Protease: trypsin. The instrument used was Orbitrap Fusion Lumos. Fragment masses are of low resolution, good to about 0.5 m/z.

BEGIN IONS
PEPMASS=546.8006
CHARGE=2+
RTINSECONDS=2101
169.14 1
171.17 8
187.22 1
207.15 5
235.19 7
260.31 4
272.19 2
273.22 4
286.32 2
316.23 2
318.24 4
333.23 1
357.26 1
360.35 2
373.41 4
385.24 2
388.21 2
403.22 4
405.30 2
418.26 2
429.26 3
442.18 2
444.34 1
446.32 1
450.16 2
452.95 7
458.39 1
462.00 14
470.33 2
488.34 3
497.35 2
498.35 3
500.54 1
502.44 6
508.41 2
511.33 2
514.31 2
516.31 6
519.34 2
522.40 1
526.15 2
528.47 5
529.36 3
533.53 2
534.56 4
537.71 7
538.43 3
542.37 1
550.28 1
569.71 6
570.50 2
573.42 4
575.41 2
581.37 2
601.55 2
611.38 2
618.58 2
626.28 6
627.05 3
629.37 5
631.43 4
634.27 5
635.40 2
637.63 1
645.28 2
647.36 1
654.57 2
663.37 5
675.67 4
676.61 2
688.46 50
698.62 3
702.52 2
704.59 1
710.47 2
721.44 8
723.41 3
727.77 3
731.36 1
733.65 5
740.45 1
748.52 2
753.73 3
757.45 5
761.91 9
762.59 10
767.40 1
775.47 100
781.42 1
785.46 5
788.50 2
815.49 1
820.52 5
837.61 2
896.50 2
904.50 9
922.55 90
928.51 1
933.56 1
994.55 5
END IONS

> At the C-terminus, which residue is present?
Lysine (K)

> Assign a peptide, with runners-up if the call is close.
GLFSGEELLK
Confidence: 0.85
Other possibilities: GIFSGEELLK (0.15)
I/L variants: identical fragment masses.

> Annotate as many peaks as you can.
* 171.17 = b2
* 260.31 = y2
* 318.24 = b3
* 373.41 = y3
* 405.30 = b4
* 462.00 = y8 2+
* 502.44 = y4
* 573.42 = b6-H2O
* 631.43 = y5
* 688.46 = y6
* 757.45 = y7-H2O
* 775.47 = y7
* 904.50 = y8-H2O
* 922.55 = y8

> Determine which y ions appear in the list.
y2, y3, y4, y5, y6, y7 and y8.

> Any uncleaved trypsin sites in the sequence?
There are none.

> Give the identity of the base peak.
That peak, m/z 775.47, is y7: the last 7 residues (SGEELLK), charge 1+.